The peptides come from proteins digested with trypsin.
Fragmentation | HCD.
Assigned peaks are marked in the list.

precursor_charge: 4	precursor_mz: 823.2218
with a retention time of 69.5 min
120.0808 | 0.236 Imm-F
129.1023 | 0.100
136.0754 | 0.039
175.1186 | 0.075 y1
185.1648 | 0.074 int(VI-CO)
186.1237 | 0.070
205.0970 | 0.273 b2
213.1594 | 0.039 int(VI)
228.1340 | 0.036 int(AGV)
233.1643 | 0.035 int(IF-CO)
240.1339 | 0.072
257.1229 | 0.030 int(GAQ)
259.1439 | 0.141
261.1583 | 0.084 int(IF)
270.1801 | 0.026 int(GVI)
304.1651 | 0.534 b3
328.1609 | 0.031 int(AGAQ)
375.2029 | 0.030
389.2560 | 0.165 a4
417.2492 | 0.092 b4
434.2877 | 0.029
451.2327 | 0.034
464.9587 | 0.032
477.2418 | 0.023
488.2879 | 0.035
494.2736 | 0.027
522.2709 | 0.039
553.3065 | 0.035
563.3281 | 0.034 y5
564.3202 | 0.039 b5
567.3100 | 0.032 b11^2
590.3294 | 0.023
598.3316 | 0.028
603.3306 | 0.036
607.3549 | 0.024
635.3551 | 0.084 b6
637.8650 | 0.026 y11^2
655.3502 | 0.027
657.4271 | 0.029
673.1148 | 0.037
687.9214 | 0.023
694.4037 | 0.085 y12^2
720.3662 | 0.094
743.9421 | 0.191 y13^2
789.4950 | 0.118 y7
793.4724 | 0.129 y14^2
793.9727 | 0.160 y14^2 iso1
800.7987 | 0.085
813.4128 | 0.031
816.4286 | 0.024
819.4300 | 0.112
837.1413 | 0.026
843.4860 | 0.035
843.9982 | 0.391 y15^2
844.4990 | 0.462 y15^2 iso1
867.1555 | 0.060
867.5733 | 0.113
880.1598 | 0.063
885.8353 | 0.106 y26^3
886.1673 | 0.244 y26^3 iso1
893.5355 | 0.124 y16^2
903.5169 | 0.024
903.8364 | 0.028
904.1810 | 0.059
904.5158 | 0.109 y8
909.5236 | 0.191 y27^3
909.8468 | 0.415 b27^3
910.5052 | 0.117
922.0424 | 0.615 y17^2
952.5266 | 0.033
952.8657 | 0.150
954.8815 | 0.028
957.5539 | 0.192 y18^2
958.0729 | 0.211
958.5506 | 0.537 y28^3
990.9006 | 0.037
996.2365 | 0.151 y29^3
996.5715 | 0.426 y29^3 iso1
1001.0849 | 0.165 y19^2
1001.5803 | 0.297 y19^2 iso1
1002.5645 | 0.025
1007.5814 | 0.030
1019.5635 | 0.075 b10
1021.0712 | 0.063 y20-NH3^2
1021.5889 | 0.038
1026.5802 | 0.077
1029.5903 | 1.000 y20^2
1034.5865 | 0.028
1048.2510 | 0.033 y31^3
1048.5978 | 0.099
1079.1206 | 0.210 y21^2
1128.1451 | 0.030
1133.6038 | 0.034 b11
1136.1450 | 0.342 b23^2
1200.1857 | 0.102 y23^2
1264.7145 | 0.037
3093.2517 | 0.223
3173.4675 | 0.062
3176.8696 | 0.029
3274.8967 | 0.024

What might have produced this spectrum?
{"FGVIFAGAQKNVGSAGVTVVIVRDDLLGFALR": "90%"}

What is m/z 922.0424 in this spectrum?
Peak m/z 922.0424 -> y17^2: the last 17 residues (GVTVVIVRDDLLGFALR), charge 2+.

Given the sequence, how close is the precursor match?
Taking 823.2159 as the calculated m/z, the error equals +7.1 ppm.

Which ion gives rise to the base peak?
Peak at m/z 1029.5903, assigned y20^2: the last 20 residues (GSAGVTVVIVRDDLLGFALR), charge 2+.

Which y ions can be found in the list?
y1, y5, y7, y8, y11, y12, y13, y14, y15, y16, y17, y18, y19, y20, y21, y23, y26, y27, y28, y29 and y31.